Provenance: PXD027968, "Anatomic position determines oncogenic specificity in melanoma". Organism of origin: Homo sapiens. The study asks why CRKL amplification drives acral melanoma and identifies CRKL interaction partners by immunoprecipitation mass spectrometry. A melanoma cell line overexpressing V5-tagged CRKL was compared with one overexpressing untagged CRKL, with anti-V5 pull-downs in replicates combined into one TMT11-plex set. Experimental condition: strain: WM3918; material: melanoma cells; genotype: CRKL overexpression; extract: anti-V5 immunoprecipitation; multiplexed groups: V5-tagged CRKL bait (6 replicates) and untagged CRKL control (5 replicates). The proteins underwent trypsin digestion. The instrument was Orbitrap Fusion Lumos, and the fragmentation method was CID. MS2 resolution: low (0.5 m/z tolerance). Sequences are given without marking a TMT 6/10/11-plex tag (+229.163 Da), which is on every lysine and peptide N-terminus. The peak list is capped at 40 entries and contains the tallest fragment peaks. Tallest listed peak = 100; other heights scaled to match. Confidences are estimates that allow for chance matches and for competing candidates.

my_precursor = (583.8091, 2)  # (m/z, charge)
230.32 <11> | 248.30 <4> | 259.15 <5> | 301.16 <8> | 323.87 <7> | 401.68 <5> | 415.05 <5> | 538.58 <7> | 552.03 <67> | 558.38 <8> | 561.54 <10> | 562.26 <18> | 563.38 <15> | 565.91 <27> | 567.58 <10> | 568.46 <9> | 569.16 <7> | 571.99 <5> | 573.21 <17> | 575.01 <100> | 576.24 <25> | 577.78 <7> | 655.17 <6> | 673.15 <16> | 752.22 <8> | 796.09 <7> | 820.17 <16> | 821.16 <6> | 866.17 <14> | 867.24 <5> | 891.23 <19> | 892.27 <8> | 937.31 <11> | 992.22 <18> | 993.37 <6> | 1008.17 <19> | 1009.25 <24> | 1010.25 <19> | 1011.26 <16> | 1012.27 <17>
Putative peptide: ANGNSFATR
Conf.: 99%
Modifications: only the fixed ones; Theoretical neutral mass: 1165.6043 Da; Share of listed intensity explained: 39%; Backbone bonds with an ion: 6 of 8; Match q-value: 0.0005; Order not fixed by the main ion series: G3-S5
Peak identities: 301.16 b1; 415.05 b2; 569.16 b4-NH3; 575.01 precursor-H2O(2+); 655.17 b5-H2O; 673.15 b5; 752.22 y7; 820.17 b6; 821.16 b6 iso1; 866.17 y8; 867.24 y8 iso1; 891.23 b7; 892.27 b7 iso1; 992.22 b8; 993.37 b8 iso1